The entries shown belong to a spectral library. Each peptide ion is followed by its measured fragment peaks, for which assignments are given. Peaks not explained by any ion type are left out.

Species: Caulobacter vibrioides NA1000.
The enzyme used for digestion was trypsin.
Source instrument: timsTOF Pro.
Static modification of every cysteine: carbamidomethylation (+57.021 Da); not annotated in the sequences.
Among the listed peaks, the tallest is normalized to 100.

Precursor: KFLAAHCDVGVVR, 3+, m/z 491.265
804.406(100) y7
644.376(53) y6
529.341(46) y5
430.276(34) y4
941.456(28) y8
672.857(21) y12 2+ M+1
550.274(20) b10 2+
471.235(15) y8 2+
598.814(15) y11 2+
672.351(14) y12 2+
1012.494(10) y9
506.760(9) y9 2+
497.756(8) y9-H2O 2+
Est. probability: 99%